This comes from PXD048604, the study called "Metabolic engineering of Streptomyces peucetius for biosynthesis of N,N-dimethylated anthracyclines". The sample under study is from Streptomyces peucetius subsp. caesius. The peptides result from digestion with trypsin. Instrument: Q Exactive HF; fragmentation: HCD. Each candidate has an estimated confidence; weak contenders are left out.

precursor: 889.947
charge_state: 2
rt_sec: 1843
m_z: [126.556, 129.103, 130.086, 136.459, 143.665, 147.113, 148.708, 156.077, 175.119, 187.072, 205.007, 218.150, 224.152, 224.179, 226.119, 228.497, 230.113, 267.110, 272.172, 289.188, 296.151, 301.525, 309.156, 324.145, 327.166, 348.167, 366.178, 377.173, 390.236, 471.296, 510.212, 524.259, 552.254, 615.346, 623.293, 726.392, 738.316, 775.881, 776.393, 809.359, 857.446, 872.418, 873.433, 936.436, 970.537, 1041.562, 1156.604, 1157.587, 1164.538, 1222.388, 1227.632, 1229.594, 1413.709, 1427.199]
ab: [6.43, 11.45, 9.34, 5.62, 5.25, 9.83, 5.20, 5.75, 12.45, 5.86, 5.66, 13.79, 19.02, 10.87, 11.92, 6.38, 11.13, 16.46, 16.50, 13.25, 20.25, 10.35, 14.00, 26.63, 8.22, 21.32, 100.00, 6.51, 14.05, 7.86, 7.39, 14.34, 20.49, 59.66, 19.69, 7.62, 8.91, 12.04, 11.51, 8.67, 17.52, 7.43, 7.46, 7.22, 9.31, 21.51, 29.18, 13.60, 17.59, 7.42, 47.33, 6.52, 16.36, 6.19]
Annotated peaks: y1 at 147.113 | y2 at 218.150 | y3 at 289.188 | y4 at 390.236 | y6 at 615.346 | y8 at 857.446 | y9 at 970.537 | y10 at 1041.562 | y11 at 1156.604 | y12 at 1227.632 | y13 at 1413.709 | y14^2+ at 775.881 | b3 at 366.178 | b4 at 552.254 | b5 at 623.293 | b6 at 738.316 | b7 at 809.359 | b10 at 1164.538 | y1-H2O at 129.103 | y1-NH3 at 130.086 | b3-H2O at 348.167 | a4 at 524.259 | int(AN(+0.98)) at 187.072 | int(QP) at 226.119 | int(QT) at 230.113 | int(EH) at 267.110 | int(HW-CO) at 296.151 | int(PQT-H2O) at 309.156 | int(HW) at 324.145 | int(PQT) at 327.166 | int(HWAN(+0.98)) at 510.212
Peptide call: VEHWAN(+0.98)ALNQPQTAAK - firm, 99%
Molecular formula: C78H119N23O25 | Theoretical neutral mass: 1777.8747 Da | Intensity explained: 76% | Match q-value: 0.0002